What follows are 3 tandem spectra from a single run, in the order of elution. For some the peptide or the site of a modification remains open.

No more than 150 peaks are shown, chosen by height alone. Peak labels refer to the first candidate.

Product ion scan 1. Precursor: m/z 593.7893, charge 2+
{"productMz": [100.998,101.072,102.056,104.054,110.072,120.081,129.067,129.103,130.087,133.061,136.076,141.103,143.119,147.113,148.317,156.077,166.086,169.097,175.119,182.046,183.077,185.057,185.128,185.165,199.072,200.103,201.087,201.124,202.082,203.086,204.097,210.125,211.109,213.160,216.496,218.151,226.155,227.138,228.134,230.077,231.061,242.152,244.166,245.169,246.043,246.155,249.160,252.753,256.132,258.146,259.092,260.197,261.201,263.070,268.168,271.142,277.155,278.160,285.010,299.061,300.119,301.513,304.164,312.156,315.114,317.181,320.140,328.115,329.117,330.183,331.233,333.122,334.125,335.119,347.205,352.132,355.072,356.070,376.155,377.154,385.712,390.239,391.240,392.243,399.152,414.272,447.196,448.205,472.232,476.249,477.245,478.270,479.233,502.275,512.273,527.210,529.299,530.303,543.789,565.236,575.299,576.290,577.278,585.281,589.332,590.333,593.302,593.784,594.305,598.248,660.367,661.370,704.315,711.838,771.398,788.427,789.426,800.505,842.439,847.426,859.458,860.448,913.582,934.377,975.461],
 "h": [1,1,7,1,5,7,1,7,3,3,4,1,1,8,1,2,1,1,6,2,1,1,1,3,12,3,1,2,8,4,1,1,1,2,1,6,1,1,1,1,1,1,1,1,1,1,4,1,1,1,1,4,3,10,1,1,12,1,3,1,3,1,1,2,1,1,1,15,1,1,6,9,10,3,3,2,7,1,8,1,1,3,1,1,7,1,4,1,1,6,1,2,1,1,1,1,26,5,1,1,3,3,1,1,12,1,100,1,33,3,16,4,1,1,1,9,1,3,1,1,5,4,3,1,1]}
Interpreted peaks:
660.37	y6
328.12	b3
199.07	b2
589.33	y5
788.43	y7
399.15	b4
102.06	E immonium
476.25	y4
175.12	y1
859.46	y8
661.37	y6 iso1
598.25	b6
300.12	a3
347.21	y3
182.05	b2-NH3
789.43	y7 iso1
771.40	y7-NH3
527.21	b5
385.71	y7-H2O^2
329.12	b3 iso1
590.33	y5 iso1
246.16	y2
101.07	Q immonium
842.44	y8-NH3
585.28	parent-NH3^2
271.14	int. AQA
Top hit: TN(-nh3)EAQAIETAR
Estimated probability: 0.75
Could also be: another sequence or form (0.25)

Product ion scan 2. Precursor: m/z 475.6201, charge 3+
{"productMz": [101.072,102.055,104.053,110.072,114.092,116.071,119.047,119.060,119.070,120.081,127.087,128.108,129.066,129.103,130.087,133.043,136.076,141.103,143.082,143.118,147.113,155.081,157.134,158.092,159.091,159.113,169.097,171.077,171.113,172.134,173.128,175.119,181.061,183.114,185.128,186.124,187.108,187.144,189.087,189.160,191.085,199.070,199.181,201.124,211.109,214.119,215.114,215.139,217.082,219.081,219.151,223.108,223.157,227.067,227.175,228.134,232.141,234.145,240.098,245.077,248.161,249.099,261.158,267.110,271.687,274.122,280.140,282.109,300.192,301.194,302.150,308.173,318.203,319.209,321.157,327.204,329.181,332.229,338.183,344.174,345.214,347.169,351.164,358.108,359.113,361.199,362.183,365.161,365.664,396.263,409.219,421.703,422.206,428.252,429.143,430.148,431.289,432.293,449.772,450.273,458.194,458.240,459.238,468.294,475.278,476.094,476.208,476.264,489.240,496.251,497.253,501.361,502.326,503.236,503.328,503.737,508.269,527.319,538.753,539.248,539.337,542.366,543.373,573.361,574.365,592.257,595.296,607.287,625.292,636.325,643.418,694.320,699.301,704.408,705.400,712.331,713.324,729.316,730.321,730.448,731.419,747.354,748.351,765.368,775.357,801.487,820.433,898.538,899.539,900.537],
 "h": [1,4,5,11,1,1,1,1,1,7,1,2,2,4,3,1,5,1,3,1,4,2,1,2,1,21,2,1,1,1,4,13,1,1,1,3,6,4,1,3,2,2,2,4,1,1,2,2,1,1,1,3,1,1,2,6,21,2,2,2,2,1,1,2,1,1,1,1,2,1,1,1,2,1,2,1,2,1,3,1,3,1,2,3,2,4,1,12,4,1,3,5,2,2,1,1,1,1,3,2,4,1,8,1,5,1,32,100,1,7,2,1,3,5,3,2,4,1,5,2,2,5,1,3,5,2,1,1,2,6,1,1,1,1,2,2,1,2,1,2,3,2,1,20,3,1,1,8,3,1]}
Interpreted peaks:
898.54	y8
542.37	y4
129.10	y1-H2O
173.13	a2
201.12	b2
147.11	y1
899.54	y8 iso1
449.77	y8^2
130.09	y1-NH3
450.27	y8^2 iso1
428.25	b4
730.45	y6
183.11	b2-H2O
271.69	y4^2
527.32	b5
543.37	y4 iso1
643.42	y5
801.49	y7
332.23	y2
223.16	y3^2
900.54	y8 iso2
Top hit: VTLNVPASTPLK(cam)K
Estimated probability: 0.40
Could also be: another sequence or form (0.60)

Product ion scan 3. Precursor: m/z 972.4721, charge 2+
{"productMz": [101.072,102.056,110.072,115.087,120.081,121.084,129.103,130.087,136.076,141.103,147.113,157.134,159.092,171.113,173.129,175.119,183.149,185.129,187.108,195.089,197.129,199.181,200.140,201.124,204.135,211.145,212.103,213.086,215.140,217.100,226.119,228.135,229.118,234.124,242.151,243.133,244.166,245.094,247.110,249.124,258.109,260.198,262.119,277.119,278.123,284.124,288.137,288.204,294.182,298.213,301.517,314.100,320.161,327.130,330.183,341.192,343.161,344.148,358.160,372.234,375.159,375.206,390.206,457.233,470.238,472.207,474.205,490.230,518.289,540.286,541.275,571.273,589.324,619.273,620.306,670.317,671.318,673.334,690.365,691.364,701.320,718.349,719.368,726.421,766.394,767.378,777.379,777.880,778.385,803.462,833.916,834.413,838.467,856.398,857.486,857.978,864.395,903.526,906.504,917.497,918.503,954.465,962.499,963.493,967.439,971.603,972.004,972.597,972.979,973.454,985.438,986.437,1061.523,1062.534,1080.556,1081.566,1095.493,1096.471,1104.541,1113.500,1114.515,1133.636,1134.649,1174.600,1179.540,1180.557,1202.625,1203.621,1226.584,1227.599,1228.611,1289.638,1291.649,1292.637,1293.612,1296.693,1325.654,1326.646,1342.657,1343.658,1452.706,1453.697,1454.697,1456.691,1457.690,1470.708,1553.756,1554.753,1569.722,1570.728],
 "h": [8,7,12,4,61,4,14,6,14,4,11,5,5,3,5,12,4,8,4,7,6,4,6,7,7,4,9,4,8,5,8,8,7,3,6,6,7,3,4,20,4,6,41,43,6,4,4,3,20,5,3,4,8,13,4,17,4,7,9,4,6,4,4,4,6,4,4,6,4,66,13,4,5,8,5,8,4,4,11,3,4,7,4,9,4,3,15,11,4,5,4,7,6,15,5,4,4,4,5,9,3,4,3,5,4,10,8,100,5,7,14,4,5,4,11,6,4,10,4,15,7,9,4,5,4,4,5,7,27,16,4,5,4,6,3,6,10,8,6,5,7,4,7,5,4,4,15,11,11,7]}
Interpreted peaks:
120.08	F immonium
277.12	b2
249.12	a2
1553.76	y13
777.38	y13^2
136.08	Y immonium
129.10	y1-H2O
327.13	int. PND
690.37	y6
1554.75	y13 iso1
147.11	y1
777.88	y13^2 iso1
1080.56	y9
917.50	y8
834.41	y14^2 iso1
102.06	E immonium
130.09	y1-NH3
1081.57	y9 iso1
278.12	b2 iso1
260.20	y2
1342.66	y11
589.32	y5
1343.66	y11 iso1
803.46	y7
1456.69	y12
833.92	y14^2
1457.69	y12 iso1
778.39	y13^2 iso2
673.33	y6-NH3
121.08	F immonium iso1
390.21	b3
518.29	y4
918.50	y8 iso1
691.36	y6 iso1
Top hit: FELPNDFYNLTAEEIK with an M+1 precursor
Estimated probability: 0.99
Calculated mass: 1941.9360 Da

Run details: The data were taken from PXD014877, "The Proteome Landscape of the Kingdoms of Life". Recorded for this sample: organism: Gallus gallus; fraction: high-pH fraction 7. Proteolysis: trypsin. The spectra come from Q Exactive, and fragmentation was by HCD.